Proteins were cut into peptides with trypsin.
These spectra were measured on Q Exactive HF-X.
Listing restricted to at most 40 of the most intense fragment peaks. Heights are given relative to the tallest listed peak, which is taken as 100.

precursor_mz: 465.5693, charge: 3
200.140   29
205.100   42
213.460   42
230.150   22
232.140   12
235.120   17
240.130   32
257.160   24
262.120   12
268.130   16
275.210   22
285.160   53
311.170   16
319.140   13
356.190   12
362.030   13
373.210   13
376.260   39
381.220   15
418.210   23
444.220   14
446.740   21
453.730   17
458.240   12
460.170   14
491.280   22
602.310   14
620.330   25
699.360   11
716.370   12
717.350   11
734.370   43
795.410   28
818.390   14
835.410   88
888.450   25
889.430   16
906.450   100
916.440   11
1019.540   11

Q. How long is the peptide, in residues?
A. Residues: 13.

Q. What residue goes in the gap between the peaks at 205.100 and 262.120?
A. Spacing 57.020 -> glycine (G), residue mass 57.021.

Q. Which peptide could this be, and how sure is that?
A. GFGNIATNEDTKK
Conf.: high

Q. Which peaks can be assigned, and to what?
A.
275.210	y2
376.260	y3
491.280	y4
620.330	y5
734.370	y6
835.410	y7
418.210	y7(2+)
906.450	y8
453.730	y8(2+)
1019.540	y9
205.100	b2
262.120	b3
602.310	y5-18
716.370	y6-18
717.350	y6-17
818.390	y7-17
888.450	y8-18
889.430	y8-17
230.150	int(TK)
319.140	int(FGN)
460.170	int(TNED)

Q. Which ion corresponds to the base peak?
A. Peak m/z 906.450 -> y8: the last 8 residues (ATNEDTKK), charge 1+.

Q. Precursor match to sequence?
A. The calculated m/z equals 465.5685; accordingly, the error equals +1.7 ppm.

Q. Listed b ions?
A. b2 and b3.